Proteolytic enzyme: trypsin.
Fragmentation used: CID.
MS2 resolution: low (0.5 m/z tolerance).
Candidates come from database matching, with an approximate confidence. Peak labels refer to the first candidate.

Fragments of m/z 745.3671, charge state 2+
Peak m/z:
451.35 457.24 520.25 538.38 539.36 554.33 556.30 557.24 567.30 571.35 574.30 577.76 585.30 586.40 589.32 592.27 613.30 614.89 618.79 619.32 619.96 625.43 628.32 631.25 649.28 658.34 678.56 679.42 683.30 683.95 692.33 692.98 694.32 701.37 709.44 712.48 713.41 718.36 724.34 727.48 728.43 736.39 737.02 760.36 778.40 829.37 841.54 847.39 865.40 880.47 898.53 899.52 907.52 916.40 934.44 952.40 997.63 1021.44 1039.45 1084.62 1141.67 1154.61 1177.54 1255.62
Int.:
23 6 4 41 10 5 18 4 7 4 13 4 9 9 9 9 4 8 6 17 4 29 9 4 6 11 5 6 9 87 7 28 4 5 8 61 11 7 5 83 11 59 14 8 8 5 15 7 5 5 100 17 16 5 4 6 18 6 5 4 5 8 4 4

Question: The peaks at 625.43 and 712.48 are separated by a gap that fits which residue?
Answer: The residue matching the gap of 87.05 is serine (S), residue mass 87.03.

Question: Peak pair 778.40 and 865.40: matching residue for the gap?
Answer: Measured gap 87.00 versus residue mass 87.03: a match to serine (S).

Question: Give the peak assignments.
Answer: 451.35: y1, 538.38: y2, 539.36: y2+i, 571.35: y9²⁺, 574.30: b7-H2O, 592.27: b7, 614.89: y10²⁺, 625.43: y3, 631.25: b8-H2O, 649.28: b8, 658.34: y11²⁺, 692.98: y12-H2O²⁺, 712.48: y4, 713.41: y4+i, 736.39: prec-H2O²⁺, 760.36: b9-H2O, 778.40: b9, 841.54: y5, 847.39: b10-H2O, 865.40: b10, 880.47: y6-H2O, 898.53: y6, 899.52: y6+i, 934.44: b11-H2O, 952.40: b11, 997.63: y7, 1021.44: b12-H2O, 1039.45: b12, 1084.62: y8, 1141.67: y9

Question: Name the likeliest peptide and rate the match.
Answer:
1. SSSSGSVGESSSK(tmtpro) - high

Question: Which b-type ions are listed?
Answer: b7, b8, b9, b10, b11 and b12.

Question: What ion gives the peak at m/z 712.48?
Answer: That peak, m/z 712.48, is y4: the last 4 residues (SSSK), charge 1+.